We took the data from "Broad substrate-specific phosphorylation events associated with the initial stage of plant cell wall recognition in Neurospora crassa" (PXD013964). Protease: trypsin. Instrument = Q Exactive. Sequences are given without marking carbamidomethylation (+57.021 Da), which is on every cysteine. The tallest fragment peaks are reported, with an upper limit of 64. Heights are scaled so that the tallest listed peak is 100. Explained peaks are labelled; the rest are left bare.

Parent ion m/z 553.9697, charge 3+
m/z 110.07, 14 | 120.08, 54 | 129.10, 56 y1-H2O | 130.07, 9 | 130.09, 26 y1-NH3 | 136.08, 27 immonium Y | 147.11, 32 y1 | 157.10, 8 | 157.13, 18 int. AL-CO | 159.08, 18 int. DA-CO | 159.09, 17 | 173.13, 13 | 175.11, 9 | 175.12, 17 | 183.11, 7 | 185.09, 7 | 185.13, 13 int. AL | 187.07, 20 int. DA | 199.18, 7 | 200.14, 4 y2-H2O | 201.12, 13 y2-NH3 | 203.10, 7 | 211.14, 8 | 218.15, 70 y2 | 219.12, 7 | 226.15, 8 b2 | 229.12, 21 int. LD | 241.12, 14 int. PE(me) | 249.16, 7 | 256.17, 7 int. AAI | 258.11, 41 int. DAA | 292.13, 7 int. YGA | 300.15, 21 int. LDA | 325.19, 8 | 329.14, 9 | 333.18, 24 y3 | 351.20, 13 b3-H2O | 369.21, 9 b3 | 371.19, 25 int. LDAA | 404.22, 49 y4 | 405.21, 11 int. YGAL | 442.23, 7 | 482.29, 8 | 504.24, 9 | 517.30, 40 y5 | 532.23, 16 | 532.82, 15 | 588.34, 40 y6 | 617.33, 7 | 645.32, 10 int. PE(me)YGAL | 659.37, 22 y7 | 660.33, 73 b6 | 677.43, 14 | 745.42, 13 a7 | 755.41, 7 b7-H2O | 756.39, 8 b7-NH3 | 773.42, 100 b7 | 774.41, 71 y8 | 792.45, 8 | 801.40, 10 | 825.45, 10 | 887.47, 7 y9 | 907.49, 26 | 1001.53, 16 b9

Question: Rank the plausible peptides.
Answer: KPE(me)YGALLDAAIADAK, highly likely, 90%